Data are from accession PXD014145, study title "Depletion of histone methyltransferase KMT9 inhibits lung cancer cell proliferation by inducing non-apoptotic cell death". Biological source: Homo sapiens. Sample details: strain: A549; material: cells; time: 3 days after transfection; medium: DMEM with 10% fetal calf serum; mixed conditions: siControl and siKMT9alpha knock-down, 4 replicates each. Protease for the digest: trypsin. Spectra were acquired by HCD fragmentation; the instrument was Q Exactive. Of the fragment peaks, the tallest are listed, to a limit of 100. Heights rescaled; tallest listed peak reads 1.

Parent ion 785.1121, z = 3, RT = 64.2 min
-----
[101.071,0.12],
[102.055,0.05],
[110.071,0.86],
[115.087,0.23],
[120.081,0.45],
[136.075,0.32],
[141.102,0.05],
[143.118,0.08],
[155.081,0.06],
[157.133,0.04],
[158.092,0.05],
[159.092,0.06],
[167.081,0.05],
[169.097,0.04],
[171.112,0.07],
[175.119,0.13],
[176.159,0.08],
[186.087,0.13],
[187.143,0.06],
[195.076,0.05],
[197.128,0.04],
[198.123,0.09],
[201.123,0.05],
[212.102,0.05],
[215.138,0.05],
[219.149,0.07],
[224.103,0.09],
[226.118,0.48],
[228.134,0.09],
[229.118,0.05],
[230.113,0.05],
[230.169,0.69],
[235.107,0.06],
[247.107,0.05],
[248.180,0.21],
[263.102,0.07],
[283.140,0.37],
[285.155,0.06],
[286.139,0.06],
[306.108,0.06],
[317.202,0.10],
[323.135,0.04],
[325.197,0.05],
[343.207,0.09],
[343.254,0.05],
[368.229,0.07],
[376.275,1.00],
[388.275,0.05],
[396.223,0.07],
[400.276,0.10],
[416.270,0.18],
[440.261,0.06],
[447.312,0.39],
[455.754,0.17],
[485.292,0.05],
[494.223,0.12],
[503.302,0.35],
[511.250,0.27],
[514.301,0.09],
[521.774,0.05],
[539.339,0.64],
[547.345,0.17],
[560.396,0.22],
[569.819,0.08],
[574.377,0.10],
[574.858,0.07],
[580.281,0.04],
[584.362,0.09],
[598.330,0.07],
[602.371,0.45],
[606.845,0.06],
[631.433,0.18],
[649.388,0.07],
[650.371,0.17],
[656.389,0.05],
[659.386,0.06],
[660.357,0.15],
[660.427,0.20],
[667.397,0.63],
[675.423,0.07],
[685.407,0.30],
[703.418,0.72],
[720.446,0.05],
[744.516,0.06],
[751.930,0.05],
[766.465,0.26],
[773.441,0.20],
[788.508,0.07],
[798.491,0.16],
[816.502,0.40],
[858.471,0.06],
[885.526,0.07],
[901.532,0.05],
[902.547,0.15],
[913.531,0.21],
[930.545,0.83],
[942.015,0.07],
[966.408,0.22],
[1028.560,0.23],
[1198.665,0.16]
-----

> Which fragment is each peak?
376.275	y1 +K(tmt)
539.339	y2 +Y
667.397	y3 +Q
766.465	y4 +V
913.531	y5 +F
1028.560	y6 +D
1198.665	y8 +GL
317.202	b1 +(tmt)-S
416.270	b2 +V
503.302	b3 +S
602.371	b4 +V
703.418	b5 +T
816.502	b6 +L
930.545	b7 +N
649.388	y3-H2O
650.371	y3-NH3
485.292	b3-H2O
584.362	b4-H2O
685.407	b5-H2O
798.491	b6-H2O
388.275	a2
574.377	a4
675.423	a5
788.508	a6
902.547	a7
143.118	int(GL-CO)
158.092	int(QG-CO)
171.112	int(GL)
186.087	int(QG)
187.143	int(TL-CO)
197.128	int(TL-H2O)
198.123	int(PQ-CO)
201.123	int(VT)
212.102	int(NP)
215.138	int(TL)
226.118	int(PQ)
228.134	int(LN)
229.118	int(LD)
235.107	int(DF-CO)
263.102	int(DF)
283.140	int(PQG)
286.139	int(GLD)
396.223	int(PQGL)
511.250	int(PQGLD)
101.071	Imm-Q
120.081	Imm-F
136.075	Imm-Y
230.169	intact tag

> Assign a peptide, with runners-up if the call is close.
(tmt)-SVSVTLNPQGLDFVQYK(tmt) (very high)

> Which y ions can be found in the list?
y1, y2, y3, y4, y5, y6 and y8.

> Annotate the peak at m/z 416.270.
What appears at m/z 416.270 is b2, namely the first 2 residues (SV), charge 1+.

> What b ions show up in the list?
b1, b2, b3, b4, b5, b6 and b7.

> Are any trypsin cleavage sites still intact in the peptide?
No site was missed.